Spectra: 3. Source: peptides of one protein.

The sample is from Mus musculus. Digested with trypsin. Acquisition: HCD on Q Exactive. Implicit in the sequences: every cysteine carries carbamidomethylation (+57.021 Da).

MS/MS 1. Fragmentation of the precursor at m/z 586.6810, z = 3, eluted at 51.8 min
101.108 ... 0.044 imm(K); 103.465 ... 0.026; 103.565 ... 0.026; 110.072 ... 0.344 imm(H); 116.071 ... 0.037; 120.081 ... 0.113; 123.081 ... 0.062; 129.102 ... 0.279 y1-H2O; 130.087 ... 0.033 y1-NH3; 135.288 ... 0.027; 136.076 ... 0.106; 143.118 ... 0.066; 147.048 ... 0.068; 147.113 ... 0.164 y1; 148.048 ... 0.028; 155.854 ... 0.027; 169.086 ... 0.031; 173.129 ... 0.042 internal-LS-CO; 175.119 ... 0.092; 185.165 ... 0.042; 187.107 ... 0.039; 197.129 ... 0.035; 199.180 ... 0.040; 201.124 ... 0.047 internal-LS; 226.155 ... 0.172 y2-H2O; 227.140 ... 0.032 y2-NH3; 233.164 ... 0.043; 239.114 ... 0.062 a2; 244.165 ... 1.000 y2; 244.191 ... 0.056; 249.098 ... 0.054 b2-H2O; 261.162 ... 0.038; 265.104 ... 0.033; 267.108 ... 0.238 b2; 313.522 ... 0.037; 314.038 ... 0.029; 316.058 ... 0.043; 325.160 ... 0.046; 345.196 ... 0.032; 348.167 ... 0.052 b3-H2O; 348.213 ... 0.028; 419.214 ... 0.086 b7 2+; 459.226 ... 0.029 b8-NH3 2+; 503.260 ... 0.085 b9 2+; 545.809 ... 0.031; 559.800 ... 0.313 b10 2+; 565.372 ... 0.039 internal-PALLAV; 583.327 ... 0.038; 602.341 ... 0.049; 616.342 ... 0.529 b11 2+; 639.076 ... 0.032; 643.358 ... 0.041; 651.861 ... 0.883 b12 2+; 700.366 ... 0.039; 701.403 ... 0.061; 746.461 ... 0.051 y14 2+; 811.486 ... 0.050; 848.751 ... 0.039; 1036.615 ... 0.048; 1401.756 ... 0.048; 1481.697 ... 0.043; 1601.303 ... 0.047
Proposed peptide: HEVLSRDPALLAVIPK [99%]

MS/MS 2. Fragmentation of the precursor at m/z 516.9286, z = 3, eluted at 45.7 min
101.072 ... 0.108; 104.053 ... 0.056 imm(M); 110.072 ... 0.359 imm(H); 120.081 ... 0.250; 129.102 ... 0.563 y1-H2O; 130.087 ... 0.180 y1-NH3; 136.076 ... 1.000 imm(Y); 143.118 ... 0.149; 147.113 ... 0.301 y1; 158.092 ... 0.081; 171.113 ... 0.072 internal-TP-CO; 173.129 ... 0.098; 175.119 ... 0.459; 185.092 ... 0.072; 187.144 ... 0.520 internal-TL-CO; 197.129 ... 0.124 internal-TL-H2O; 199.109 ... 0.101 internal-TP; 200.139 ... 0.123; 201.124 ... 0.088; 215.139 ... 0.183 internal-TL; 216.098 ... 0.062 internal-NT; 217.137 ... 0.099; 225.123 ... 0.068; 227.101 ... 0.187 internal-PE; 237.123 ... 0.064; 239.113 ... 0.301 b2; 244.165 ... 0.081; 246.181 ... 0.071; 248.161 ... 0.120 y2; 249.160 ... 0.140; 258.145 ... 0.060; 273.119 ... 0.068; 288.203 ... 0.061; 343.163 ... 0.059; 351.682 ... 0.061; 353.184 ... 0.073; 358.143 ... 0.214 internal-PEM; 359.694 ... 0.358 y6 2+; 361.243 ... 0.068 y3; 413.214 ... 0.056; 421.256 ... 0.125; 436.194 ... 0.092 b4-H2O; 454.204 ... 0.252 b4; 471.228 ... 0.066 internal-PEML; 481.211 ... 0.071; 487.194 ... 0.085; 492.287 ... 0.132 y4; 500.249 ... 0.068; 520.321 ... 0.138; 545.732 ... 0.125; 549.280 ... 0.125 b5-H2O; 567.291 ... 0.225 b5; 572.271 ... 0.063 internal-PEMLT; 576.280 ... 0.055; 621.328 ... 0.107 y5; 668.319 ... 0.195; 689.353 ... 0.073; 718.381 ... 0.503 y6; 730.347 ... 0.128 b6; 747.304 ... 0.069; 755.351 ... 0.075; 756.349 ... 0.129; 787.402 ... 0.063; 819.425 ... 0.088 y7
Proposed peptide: THNTLYTPEMLTK [99%]

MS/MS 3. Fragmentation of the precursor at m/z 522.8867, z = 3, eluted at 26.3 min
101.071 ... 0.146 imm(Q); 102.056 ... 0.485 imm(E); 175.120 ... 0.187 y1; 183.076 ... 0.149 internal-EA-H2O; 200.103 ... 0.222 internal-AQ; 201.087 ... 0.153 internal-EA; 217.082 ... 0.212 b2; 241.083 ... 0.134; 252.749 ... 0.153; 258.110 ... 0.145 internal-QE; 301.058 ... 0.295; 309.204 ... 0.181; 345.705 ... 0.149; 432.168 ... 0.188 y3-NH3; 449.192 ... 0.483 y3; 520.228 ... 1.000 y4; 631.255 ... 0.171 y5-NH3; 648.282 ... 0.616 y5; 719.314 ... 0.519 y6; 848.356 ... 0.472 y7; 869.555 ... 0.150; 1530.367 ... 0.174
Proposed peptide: TDSSQEAEAQANCR [99%]

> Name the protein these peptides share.
Exportin-5 (Xpo5, Q924C1).

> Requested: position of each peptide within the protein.
TDSSQEAEAQANCR (209-222), HEVLSRDPALLAVIPK (381-396), THNTLYTPEMLTK (782-794).

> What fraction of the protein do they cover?
Sequence coverage is 4% (43 of 1204 residues).